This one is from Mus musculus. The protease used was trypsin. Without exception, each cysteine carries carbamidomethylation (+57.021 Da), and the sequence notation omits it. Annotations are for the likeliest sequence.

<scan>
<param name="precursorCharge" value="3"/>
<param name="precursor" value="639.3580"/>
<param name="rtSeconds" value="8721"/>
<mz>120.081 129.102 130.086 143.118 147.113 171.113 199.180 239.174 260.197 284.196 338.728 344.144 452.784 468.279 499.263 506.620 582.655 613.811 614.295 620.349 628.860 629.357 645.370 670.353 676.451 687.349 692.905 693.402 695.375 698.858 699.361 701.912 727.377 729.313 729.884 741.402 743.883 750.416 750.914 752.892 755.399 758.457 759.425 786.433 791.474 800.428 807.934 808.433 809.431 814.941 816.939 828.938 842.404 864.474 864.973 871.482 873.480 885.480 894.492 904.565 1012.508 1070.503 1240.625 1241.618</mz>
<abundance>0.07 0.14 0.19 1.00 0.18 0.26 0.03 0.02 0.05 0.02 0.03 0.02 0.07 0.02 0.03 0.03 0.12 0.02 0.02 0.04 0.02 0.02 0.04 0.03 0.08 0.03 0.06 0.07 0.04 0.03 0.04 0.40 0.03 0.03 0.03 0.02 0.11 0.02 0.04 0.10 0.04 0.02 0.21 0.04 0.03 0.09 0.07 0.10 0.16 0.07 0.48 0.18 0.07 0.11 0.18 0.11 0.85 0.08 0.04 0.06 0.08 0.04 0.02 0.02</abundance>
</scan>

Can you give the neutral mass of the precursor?
First m/z − 1.00728, then × 3: 1915.052 Da.

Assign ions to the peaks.
* 147.113 = y1 +K
* 260.197 = y2 +L
* 676.451 = y5 +RLF
* 338.728 = y5^2
* 791.474 = y6 +D
* 904.565 = y7 +L
* 452.784 = y7^2
* 645.370 = y10^2 +RND
* 701.912 = y11^2 +L
* 759.425 = y12^2 +D
* 816.939 = y13^2 +D
* 873.480 = y14^2 +L
* 582.655 = y14^3
* 620.349 = y15^3 +L
* 171.113 = b2 +GL
* 284.196 = b3 +L
* 1012.508 = b9
* 1240.625 = b11 +LD
* 698.858 = b12^2 +R
* 755.399 = b13^2 +L
* 828.938 = b14^2 +F
* 885.480 = b15^2 +L
* 129.102 = y1-18
* 130.086 = y1-17
* 692.905 = y11-18^2
* 693.402 = y11-17^2
* 750.416 = y12-18^2
* 750.914 = y12-17^2
* 807.934 = y13-18^2
* 808.433 = y13-17^2
* 864.474 = y14-18^2
* 864.973 = y14-17^2
* 143.118 = a2
* 344.144 = internal LDD
* 499.263 = internal DLRN
* 120.081 = immonium F
* 699.361 = b12^2 isotope
* 1241.618 = b11 isotope

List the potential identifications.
{"GLLDDLRNDLDRLFLK": 0.99}